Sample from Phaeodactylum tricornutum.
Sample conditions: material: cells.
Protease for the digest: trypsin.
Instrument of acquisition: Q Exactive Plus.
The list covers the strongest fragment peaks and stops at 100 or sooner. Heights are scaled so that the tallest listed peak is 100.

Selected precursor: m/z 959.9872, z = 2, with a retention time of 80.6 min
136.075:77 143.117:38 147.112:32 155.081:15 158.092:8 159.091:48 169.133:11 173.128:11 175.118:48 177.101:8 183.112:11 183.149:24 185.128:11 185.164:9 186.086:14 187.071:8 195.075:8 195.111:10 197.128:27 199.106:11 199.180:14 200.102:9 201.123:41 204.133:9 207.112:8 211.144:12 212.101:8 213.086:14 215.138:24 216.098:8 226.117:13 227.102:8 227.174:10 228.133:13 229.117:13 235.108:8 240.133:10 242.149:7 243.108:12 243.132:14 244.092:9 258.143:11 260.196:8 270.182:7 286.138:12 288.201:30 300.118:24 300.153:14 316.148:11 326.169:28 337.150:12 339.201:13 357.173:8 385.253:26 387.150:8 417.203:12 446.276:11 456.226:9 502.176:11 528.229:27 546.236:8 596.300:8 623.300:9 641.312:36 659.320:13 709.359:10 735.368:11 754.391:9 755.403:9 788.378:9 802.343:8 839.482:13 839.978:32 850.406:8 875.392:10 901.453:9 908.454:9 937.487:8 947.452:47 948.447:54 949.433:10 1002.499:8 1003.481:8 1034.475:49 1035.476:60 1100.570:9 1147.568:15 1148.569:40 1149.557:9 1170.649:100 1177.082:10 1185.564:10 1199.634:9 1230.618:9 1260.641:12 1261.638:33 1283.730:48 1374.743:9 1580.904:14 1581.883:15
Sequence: SDLETLLLSPDSSDWIK
Certainty: probable, 90%
Lower-ranked matches: SLDETLLLSPDSSDWIK (unlikely, 5%)
PTMs: none; Elemental formula: C85H135N19O31; Theoretical neutral mass: 1917.9571 Da; Bonds covered: 11 of 16; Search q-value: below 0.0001; From protein: tRNA-dihydrouridine(47) synthase [NAD(P)(+)] (PHATRDRAFT_13664, B7G230); Residues: 501-517; Protein's organism: Phaeodactylum tricornutum; Neutral mass: 1917.960 Da
Assignments for the leading candidate:
147.112 y1+
159.091 immonium W
260.196 y2+
316.148 b3+
446.276 y3+
528.229 b5-H2O+
546.236 b5+
641.312 b6-H2O+
659.320 b6+
735.368 y6+
754.391 b7-H2O+
850.406 y7+
947.452 y8+
948.447 y8+ iso1
1034.475 y9+
1035.476 y9+ iso1
1147.568 y10+
1260.641 y11+